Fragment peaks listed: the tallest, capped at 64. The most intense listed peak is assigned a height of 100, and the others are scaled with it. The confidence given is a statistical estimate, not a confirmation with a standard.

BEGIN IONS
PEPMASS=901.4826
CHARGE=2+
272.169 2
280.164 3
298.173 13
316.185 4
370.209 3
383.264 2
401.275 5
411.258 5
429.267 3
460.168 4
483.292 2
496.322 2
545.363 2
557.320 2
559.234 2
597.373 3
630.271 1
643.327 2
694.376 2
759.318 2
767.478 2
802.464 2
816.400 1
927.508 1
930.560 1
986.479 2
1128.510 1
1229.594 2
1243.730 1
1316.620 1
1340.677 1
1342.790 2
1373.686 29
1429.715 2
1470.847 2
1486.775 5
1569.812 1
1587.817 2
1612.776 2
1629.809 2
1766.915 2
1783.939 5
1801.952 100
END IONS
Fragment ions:
- 460.168: b4
- 545.363: y5
- 559.234: b5
- 630.271: b6
- 759.318: b7
- 802.464: y7
- 930.560: y8
- 1243.730: y11
- 1342.790: y12
- 1470.847: y13
- 1801.952: p
Putative peptide: DSEQVAELKQELATLK [90%]
PTMs: none
Precursor mass error: +2.1 ppm
Cleavages seen: 8 of 15
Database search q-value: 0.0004
Source protein: General vesicular transport factor p115 (USO1, O60763)
Protein positions: 783-798
Order not fixed by the main ion series: D1-E3, Q10-E11, L12-K16
Looks chimeric with: LTTLPSDFC(cam)GLTHLVK, charge 2, m/z 901.48; its peaks: b3 316.185, b4 429.267, y4 496.322, y5 597.373, y7 767.478, y8 927.508, y12 1373.686, y13 1486.775, y14 1587.817

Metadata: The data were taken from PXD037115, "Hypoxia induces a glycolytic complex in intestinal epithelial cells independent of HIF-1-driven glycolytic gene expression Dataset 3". The sample is from Homo sapiens. Experimental condition: strain: Caco-2; material: cells. The protein sample was treated with trypsin for digestion. Instrument = Q Exactive. Where isotope peaks gave a fragment's charge, it was converted to its singly charged m/z.